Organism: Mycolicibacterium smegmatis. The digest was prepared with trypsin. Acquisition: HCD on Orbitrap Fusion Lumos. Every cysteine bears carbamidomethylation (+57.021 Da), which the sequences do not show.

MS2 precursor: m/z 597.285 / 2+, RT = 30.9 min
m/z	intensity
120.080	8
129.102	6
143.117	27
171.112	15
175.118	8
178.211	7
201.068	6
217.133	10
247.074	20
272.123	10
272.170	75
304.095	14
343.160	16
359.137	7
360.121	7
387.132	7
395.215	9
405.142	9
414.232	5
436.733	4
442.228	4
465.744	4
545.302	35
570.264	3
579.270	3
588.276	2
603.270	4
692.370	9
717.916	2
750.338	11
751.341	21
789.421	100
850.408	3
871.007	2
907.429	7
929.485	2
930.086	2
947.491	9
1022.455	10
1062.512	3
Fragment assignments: 789.421 -> y7 | 545.302 -> y5 | 247.074 -> b2 | 304.095 -> b3 | 395.215 -> y7²⁺ | 692.370 -> y6 | 947.491 -> y9 | 405.142 -> b4 | 175.118 -> y1 | 120.080 -> imm(F) | 387.132 -> b4-H2O | 436.733 -> y8-H2O²⁺ | 1062.512 -> y10 | 588.276 -> precursor-H2O²⁺ | 929.485 -> y9-H2O
Matches: {"MDGTPFPTTAR": 0.99}
Cleavages seen: 7 of 10 | Neutral mass: 1192.555 Da
Another precursor seems to contribute: AVDGVFTDDPR (2+), giving 171.112 -> b2 | 272.170 -> y2 | 343.160 -> b4 | 442.228 -> b5 | 603.270 -> y5 | 750.338 -> y6